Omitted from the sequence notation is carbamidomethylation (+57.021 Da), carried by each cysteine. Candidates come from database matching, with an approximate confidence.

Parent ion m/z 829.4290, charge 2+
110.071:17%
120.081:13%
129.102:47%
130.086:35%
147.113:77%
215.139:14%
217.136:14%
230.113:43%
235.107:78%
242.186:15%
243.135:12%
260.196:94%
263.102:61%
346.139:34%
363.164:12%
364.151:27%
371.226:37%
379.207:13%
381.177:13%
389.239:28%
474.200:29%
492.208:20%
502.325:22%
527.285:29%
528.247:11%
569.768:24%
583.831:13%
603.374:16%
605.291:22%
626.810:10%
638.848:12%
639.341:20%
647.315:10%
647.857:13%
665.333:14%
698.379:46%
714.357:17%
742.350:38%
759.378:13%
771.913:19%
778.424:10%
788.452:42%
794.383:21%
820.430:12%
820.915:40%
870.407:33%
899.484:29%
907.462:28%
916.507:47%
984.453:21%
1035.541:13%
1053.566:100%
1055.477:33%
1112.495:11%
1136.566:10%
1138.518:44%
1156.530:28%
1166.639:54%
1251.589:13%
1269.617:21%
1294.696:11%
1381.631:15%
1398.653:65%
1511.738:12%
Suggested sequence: DFTQLHQNATLELK
Estimated confidence: 0.99
Other candidates: nothing close
PTMs: none; Molecular formula: C73H116N20O24; Monoisotopic mass: 1656.8471 Da; Error: -2.2 ppm; Matched intensity: 91%; Cleavages seen: 13 of 13; Order taken from the database: none
Peak identities: 110.071 [imm(H)]; 120.081 [imm(F)]; 129.102 [y1-H2O]; 130.086 [y1-NH3]; 147.113 [y1]; 215.139 [int. TL]; 230.113 [int. TQ]; 235.107 [a2]; 242.186 [y2-H2O]; 243.135 [int. LE]; 260.196 [y2]; 263.102 [b2]; 346.139 [b3-H2O]; 364.151 [b3]; 371.226 [y3-H2O]; 379.207 [int. QLH]; 389.239 [y3]; 474.200 [b4-H2O]; 492.208 [b4]; 502.325 [y4]; 527.285 [y9 2+]; 528.247 [b9 2+]; 569.768 [b10-H2O 2+]; 583.831 [y10 2+]; 603.374 [y5]; 605.291 [b5]; 638.848 [y11-H2O 2+]; 639.341 [y11-NH3 2+]; 647.857 [y11 2+]; 698.379 [y12 2+]; 714.357 [a6]; 742.350 [b6]; 771.913 [y13 2+]; 788.452 [y7]; 820.430 [parent-H2O 2+]; 820.915 [parent-NH3 2+]; 870.407 [b7]; 899.484 [y8-NH3]; 916.507 [y8]; 984.453 [b8]; 1035.541 [y9-H2O]; 1053.566 [y9]; 1055.477 [b9]; 1138.518 [b10-H2O]; 1156.530 [b10]; 1166.639 [y10]; 1251.589 [b11-H2O]; 1269.617 [b11]; 1294.696 [y11]; 1381.631 [b12-NH3]; 1398.653 [b12]; 1511.738 [b13]

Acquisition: The sample: run type: standard. MS/MS fragmentation: HCD. No biological sample was used; the peptides were synthesised.